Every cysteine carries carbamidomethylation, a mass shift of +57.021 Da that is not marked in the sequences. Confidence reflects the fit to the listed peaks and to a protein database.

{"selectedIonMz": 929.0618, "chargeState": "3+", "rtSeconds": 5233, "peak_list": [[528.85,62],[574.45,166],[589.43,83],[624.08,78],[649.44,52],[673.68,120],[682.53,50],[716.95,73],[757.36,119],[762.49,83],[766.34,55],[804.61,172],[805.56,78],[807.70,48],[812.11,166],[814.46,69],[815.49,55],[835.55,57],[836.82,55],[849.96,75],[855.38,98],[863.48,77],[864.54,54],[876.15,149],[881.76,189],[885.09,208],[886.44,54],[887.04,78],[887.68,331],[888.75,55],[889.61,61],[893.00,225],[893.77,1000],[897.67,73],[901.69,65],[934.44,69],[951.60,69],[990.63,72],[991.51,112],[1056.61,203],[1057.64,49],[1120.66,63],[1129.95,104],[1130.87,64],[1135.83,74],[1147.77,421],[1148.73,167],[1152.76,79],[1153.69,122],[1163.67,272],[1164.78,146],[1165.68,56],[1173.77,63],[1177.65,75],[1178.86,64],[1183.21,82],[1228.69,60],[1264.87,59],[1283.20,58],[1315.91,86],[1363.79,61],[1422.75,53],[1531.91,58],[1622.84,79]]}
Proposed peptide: KSDCGEWQWSVCVP(+15.99)TNGDCGLGTR
Match confidence: 30%
Assignments: 589.43 (b9²⁺) | 682.53 (b11²⁺) | 762.49 (b12²⁺) | 804.61 (y15²⁺) | 812.11 (b13²⁺) | 863.48 (b7) | 864.54 (b7+i) | 991.51 (b8) | 1147.77 (y20²⁺) | 1163.67 (y11) | 1164.78 (y11+i) | 1177.65 (b9) | 1422.75 (y13) | 1622.84 (b13)

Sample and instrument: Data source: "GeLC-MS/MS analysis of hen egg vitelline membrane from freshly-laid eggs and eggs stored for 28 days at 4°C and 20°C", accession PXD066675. Biological source: Gallus gallus. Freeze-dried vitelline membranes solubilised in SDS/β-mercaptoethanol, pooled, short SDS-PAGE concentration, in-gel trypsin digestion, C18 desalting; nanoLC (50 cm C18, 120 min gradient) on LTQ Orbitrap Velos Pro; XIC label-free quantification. Sample conditions: strain: Lohmann Tradition laying hens; material: egg vitelline membrane; time: 0 days (freshly laid); treatment: none (freshly laid). Enzyme used for proteolysis: trypsin. The instrument used was LTQ Orbitrap Velos. Fragment masses are of low resolution, good to about 0.5 m/z.